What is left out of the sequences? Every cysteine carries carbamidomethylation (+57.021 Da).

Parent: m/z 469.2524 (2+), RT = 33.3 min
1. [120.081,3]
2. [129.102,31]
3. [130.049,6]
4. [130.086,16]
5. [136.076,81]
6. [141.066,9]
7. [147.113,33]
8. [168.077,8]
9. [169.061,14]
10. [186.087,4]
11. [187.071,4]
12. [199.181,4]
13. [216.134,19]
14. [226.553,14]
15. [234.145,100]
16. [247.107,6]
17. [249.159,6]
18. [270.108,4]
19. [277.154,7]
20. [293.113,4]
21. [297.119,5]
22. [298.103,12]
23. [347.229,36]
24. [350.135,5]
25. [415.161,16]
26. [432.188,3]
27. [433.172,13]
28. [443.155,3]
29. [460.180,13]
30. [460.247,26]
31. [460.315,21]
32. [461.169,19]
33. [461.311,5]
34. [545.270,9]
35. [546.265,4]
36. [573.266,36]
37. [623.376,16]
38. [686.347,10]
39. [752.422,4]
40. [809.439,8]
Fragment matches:
y1 +K: 147.113
y2 +S: 234.145
y3 +I: 347.229
y4 +L: 460.315
y5 +Y: 623.376
y6 +E: 752.422
y7 +G: 809.439
b2 +QG: 186.087
y1-H2O: 129.102
y1-NH3: 130.086
y2-H2O: 216.134
b2-H2O: 168.077
b2-NH3: 169.061
b3-H2O: 297.119
b3-NH3: 298.103
b4-H2O: 460.180
b4-NH3: 461.169
b5-H2O: 573.266
b6-H2O: 686.347
p-H2O++: 460.247
int(GE): 187.071
int(YL-CO): 249.159
int(YL): 277.154
int(EY): 293.113
int(GEY): 350.135
Imm-Y: 136.076
ID: QGEYLISK
Assignment confidence: high
PTMs: none; Precursor mass error: -1.5 ppm; Explained intensity: 84%; Bond coverage: 7 of 7; Protein match: Peptidase family protein (Ferpe_1936, H9UEP2); Residues: 159-166; Species: Fervidobacterium pennivorans; Neutral mass: 936.490 Da; Residues the ladder does not order: none

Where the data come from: The sample was obtained from Fervidobacterium pennivorans DSM 9078. Conditions of this sample: strain: DSM 9078; genome: CP003260. The enzyme used for digestion was trypsin. Spectrometer: Orbitrap Exploris 480.